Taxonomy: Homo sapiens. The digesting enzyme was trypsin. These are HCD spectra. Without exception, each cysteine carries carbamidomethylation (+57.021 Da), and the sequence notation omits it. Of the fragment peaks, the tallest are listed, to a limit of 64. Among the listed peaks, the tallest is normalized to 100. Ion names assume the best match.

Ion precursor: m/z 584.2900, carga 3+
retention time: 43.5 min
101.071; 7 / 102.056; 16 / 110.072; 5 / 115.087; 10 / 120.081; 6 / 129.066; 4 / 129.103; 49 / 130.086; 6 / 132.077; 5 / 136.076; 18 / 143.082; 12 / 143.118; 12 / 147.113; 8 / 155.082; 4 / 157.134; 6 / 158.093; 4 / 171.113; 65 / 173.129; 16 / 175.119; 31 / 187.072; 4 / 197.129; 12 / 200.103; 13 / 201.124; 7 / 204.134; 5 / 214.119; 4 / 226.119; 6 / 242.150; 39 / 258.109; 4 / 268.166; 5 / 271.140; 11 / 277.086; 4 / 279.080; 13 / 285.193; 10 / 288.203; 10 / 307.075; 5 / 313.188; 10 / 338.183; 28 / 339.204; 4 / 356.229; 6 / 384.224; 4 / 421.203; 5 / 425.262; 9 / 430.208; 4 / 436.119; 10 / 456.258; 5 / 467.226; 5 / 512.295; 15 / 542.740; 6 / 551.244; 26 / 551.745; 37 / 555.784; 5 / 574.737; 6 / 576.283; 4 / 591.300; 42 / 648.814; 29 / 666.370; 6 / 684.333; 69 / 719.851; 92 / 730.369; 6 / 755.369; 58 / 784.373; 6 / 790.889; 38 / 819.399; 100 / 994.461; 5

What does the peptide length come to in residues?
17 residues long.

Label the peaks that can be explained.
GA-CO internal 101.071
immonium E 102.056
AA-CO internal 115.087
GA internal 129.066
immonium Y 136.076
AA internal 143.082
a2 143.118
y1-NH3 158.093
b2 171.113
VT-CO internal 173.129
y1 175.119
AD internal 187.072
GAA internal 200.103
VT internal 201.124
AAA internal 214.119
b3 242.150
AAD internal 258.109
GAAA internal 271.140
a4 285.193
b4 313.188
y2 338.183
a5 356.229
b5 384.224
y3 467.226
y9(2+) 555.784
y10(2+) 591.300
y11(2+) 648.814
y12(2+) 684.333
y13(2+) 719.851
y14(2+) 755.369
y15(2+) 790.889
y16(2+) 819.399
y8-NH3 994.461

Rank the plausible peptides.
LGAAAADAVTGRTEEYR
Assignment confidence: 90%

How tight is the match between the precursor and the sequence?
m/z calculated: 584.2955. Resulting error: -9.4 ppm.

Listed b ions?
b2, b3, b4 and b5.

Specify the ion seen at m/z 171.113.
Identity of m/z 171.113: b2 - the first 2 residues (LG), charge 1+.

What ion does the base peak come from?
Ion: y16(2+). m/z: 819.399. Corresponds to the last 16 residues (GAAAADAVTGRTEEYR), charge 2+.